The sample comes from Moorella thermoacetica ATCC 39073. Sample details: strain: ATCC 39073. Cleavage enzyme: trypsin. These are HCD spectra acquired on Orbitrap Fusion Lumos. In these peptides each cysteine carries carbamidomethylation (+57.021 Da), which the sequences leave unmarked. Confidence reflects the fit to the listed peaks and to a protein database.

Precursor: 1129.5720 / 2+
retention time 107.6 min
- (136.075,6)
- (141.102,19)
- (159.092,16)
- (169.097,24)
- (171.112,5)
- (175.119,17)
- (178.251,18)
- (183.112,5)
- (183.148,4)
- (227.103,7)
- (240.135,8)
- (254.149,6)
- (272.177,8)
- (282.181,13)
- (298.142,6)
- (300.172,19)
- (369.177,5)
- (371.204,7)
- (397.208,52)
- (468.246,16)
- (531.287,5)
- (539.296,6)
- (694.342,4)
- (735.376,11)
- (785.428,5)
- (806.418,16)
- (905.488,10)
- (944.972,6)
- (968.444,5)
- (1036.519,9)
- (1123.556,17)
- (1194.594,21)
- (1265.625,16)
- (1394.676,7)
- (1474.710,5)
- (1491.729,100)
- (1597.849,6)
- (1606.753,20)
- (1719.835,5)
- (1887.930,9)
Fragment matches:
y1 +R: 175.119
y4 +LQD: 531.287
y6 +GF: 735.376
y7 +A: 806.418
y8 +V: 905.488
y9 +M: 1036.519
y10 +S: 1123.556
y11 +A: 1194.594
y12 +A: 1265.625
y13 +E: 1394.676
y14 +P: 1491.729
y15 +D: 1606.753
y16 +L: 1719.835
y18 +PA: 1887.930
b2 +IW: 300.172
b3 +A: 371.204
b5 +PA: 539.296
y14-NH3: 1474.710
a2: 272.177
internal AP-CO: 141.102
internal AP: 169.097
internal VA: 171.112
internal PE: 227.103
internal APA: 240.135
internal PAL: 282.181
internal PEA: 298.142
internal PEAA: 369.177
internal PALD: 397.208
immonium W: 159.092
ID: IWAPALDPEAASMVAGFLQDR
Est. probability: 99%
Mods: none
Precursor mass error: +4.1 ppm
Intensity explained: 85%
Bonds covered: 15 of 20
Residues the ladder does not order: I1-W2, P4-A5, G16-F17, L18-D20